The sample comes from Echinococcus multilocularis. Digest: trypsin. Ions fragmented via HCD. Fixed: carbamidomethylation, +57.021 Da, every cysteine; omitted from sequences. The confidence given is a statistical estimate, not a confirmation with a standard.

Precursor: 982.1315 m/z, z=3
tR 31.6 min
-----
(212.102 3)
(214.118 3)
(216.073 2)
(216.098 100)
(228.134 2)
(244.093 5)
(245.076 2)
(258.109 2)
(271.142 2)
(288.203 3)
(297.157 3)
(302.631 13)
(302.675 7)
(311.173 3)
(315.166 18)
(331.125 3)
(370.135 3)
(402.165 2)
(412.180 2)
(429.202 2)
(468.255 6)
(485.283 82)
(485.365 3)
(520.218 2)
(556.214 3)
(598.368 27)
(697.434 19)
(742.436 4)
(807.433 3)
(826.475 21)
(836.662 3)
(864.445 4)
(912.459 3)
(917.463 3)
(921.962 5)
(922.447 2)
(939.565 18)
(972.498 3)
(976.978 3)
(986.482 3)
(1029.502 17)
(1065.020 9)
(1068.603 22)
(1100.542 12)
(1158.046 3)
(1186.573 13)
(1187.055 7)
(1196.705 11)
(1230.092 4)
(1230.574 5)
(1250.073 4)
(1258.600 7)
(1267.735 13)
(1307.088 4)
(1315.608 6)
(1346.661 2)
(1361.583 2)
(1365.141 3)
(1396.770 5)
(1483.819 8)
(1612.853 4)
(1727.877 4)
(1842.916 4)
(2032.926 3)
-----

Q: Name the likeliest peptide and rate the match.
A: SQVNGSGDAASQDDESEAKELEVIPNVR - 99%

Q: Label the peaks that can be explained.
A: 212.102 = internal-PN; 214.118 = internal-VN; 216.098 = b2; 228.134 = internal-QV; 244.093 = internal-QD; 245.076 = internal-DE; 258.109 = internal-DAA; 271.142 = internal-VNG; 297.157 = b3-H2O; 311.173 = internal-PNV; 315.166 = b3; 331.125 = internal-SQD; 412.180 = b4-NH3; 429.202 = b4; 468.255 = y4-NH3; 485.283 = y4; 598.368 = y5; 697.434 = y6; 826.475 = y7; 864.445 = y15^2; 921.962 = y16^2; 939.565 = y8; 976.978 = y17-H2O^2; 1029.502 = y18^2; 1065.020 = y19^2; 1068.603 = y9; 1100.542 = y20^2; 1158.046 = y21^2; 1186.573 = y22^2; 1196.705 = y10; 1230.092 = y23^2; 1230.574 = b24^2; 1250.073 = y24-NH3^2; 1258.600 = y24^2; 1267.735 = y11; 1307.088 = y25-NH3^2; 1315.608 = y25^2; 1365.141 = y26^2; 1396.770 = y12; 1483.819 = y13; 1612.853 = y14; 1727.877 = y15; 1842.916 = y16

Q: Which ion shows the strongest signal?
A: m/z 216.098 represents b2, namely the first 2 residues (SQ), charge 1+.

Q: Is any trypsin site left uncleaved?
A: The count is 1, after K19.

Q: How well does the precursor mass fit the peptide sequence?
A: +1.1 ppm, based on a calculated m/z of 982.1304.

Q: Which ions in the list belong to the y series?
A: y4, y5, y6, y7, y8, y9, y10, y11, y12, y13, y14, y15, y16, y18, y19, y20, y21, y22, y23, y24, y25 and y26.